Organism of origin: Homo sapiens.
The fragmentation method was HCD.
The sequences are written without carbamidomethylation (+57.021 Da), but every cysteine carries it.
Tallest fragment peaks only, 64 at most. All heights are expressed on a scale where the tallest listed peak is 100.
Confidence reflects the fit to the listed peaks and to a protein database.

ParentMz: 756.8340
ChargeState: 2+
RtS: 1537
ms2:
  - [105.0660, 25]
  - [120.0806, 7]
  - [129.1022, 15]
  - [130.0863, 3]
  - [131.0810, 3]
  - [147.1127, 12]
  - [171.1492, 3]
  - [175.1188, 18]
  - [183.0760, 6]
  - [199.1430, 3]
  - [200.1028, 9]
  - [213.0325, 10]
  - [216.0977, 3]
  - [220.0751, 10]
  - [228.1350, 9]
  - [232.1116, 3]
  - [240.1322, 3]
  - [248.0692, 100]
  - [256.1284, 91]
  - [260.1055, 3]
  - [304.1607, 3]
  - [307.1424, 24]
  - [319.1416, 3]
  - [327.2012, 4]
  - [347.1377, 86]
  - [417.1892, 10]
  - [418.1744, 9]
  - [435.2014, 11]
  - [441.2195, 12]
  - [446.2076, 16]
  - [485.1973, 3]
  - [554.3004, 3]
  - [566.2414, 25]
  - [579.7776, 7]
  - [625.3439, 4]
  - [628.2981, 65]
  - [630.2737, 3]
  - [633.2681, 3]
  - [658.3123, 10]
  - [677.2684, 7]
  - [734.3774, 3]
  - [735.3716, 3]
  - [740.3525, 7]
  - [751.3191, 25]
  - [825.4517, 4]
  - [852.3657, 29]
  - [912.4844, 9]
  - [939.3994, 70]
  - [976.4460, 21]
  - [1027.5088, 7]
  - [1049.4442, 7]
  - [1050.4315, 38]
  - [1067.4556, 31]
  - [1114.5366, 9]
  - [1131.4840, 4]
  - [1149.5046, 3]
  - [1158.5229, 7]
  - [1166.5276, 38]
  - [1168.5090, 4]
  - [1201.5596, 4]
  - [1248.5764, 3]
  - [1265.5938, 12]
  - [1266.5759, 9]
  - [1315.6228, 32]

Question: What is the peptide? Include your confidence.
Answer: SCVVQSTGQMQCK
ID confidence: confident, 99%

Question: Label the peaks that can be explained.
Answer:
129.1022  y1-H2O
130.0863  y1-NH3
147.1127  y1
171.1492  internal VV-CO
199.1430  internal VV
216.0977  internal QS
220.0751  a2
228.1350  internal VQ
232.1116  internal CV-CO
248.0692  b2
260.1055  internal CV
307.1424  y2
319.1416  a3
327.2012  internal VVQ
347.1377  b3
417.1892  y3-H2O
418.1744  y3-NH3
435.2014  y3
446.2076  b4
566.2414  y4
677.2684  y5-NH3
751.3191  y6
852.3657  y7
939.3994  y8
1049.4442  y9-H2O
1050.4315  y9-NH3
1067.4556  y9
1149.5046  y10-NH3
1166.5276  y10
1248.5764  y11-NH3
1265.5938  y11

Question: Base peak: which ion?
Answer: You are looking at b2 at m/z 248.0692, which corresponds to the first 2 residues (SC), charge 1+.

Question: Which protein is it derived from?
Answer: Claudin-6 (CLDN6, P56747), residues 53 to 65 (shared; other genes: 1).